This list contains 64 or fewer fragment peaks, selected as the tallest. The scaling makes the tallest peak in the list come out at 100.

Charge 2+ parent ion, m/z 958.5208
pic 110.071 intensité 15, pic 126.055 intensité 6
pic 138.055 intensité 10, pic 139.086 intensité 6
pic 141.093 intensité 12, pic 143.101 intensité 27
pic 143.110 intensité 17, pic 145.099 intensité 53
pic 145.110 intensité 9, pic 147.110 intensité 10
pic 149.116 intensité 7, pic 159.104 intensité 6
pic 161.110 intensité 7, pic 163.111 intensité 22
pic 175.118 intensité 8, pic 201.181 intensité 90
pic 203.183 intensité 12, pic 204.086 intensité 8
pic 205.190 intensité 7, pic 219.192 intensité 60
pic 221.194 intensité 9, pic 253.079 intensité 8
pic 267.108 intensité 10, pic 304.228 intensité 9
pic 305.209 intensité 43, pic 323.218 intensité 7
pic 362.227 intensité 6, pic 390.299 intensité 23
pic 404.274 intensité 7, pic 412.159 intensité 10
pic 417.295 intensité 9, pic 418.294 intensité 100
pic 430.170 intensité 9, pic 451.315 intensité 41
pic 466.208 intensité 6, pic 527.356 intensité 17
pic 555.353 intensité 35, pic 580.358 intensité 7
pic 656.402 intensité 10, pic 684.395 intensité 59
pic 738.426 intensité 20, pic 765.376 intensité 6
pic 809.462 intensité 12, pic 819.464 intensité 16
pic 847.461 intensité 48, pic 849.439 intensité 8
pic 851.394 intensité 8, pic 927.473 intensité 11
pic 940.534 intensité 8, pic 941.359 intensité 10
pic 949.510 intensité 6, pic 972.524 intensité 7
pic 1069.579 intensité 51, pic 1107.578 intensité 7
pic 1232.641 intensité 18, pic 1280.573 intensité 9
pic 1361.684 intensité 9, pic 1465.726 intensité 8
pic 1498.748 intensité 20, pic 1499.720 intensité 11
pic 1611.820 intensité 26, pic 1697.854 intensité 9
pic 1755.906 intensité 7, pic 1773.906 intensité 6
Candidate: [iTRAQ8plex]-IHEYPYAGTEK[iTRAQ8plex]
Est. probability: 99%
Molecular formula: C74[13C]14H134N20[15N]2O25
Calculated monoisotopic mass: 1915.0301 Da
Precursor mass error: -1.6 ppm
Intensity explained: 52%
Bond coverage: 9 of 10
Species: Penaeus vannamei
Observed mass: 1915.027 Da
Order taken from the database: G8-T9
Annotation: y1 451.315, y2 580.358, y4 738.426, y5 809.462, y6 972.524, y7 1069.579, y8 1232.641, y9 1361.684, y10 1498.748, b1 418.294, b2 555.353, b3 684.395, b4 847.461, b6 1107.578, b10 1465.726, a1 390.299, a2 527.356, a3 656.402, a4 819.464, parent-H2O(2+) 949.510, int HE 267.108, int HEY-H2O 412.159, int HEY 430.170, imm. H 110.071, tag ion 305.209

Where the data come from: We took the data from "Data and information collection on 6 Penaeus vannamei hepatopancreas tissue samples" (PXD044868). The material is from Penaeus vannamei. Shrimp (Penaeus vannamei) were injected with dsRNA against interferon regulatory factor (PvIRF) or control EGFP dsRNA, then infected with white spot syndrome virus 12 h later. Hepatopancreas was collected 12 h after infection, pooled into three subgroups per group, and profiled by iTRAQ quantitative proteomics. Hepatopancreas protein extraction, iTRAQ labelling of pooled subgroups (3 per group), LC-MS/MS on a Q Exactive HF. Recorded for this sample: material: hepatopancreas; treatment: white spot syndrome virus infection; time: 12 h post infection. Proteins were proteolysed with trypsin. The instrument was Q Exactive HF.